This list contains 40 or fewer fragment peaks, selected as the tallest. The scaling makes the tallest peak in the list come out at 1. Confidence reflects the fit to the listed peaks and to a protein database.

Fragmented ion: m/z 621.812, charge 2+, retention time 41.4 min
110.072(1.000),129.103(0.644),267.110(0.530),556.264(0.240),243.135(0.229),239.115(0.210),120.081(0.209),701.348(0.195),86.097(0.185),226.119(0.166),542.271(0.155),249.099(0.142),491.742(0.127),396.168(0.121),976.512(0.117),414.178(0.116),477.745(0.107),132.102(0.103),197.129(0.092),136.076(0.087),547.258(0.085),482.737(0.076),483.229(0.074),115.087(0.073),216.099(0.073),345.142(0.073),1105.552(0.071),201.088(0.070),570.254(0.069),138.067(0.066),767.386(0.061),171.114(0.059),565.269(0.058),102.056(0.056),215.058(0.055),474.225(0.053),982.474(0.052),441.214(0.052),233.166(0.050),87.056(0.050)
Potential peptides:
- HEFKPQSGAEI (99%)
Modifications: none | Chemical formula: C55H83N15O18 | Cleavages seen: 7 of 10 | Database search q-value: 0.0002 | Source protein: Mitotic checkpoint serine/threonine-protein kinase BUB1 (BUB1, O43683) | Species: Homo sapiens
Ions assigned: 86.097 is imm L/I, 102.056 is imm E, 110.072 is imm H, 120.081 is imm F, 132.102 is y1, 201.088 is internal AE, 216.099 is internal QS, 226.119 is internal PQ, 239.115 is a2, 243.135 is y2-H2O, 249.099 is b2-H2O, 267.110 is b2, 345.142 is internal SGAE, 396.168 is b3-H2O, 414.178 is b3, 441.214 is internal PQSGA, 482.737 is b9-H2O 2+, 483.229 is b9-NH3 2+, 491.742 is b9 2+, 542.271 is b4, 547.258 is b10-H2O 2+, 556.264 is b10 2+, 570.254 is internal PQSGAE, 701.348 is y7, 767.386 is b6, 976.512 is y9, 982.474 is b9, 1105.552 is y10

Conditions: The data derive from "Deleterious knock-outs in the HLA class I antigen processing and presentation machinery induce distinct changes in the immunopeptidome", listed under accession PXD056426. Origin (species): Homo sapiens. Recorded for this sample: strain: HAP1; material: cultured cells; extract: HLA class I immunopeptides (W6/32 immunoprecipitation). Note that the peptides were measured with no protease digestion. MS instrument: Q Exactive HF | fragmentation: HCD.